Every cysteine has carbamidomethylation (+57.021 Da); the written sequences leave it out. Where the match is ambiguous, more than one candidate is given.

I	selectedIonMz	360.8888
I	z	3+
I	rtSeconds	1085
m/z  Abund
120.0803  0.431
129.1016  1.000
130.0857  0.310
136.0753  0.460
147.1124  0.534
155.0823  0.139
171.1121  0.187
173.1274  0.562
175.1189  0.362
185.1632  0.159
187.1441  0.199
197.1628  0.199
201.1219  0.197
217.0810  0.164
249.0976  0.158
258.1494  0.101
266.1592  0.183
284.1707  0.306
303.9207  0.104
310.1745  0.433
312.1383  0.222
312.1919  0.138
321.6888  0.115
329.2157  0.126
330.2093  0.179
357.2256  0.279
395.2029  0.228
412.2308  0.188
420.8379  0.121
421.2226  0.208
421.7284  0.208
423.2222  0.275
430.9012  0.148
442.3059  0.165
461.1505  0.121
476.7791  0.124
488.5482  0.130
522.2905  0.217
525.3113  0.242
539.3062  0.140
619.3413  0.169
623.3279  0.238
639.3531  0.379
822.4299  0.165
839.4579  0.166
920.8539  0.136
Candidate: KISINLQHK, 0.99
Modifications: none; Calculated monoisotopic mass: 1079.6451 Da; Error: -0.5 ppm; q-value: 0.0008; From protein: tRNA (guanine-N(7)-)-methyltransferase non-catalytic subunit (wdr-4, Q23232); Position in protein: 247-255; Organism: Caenorhabditis elegans; Precursor neutral mass: 1079.645 Da
Fragment annotation: 147.1124 = y1, 284.1707 = y2, 412.2308 = y3, 525.3113 = y4, 639.3531 = y5, 839.4579 = y7, 476.7791 = y8++, 329.2157 = b3, 442.3059 = b4, 129.1016 = y1-H2O, 130.0857 = y1-NH3, 266.1592 = y2-H2O, 395.2029 = y3-NH3, 822.4299 = y7-NH3, 312.1919 = b3-NH3

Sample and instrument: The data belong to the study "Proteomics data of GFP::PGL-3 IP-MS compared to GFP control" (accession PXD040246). Taxonomy: Caenorhabditis elegans. Conditions of this sample: material: embryos; treatment: heat stress (26 °C); extract: GFP-Trap immunoprecipitation. Cleaved with trypsin. Instrument: Orbitrap Exploris 480 (fragmentation by HCD).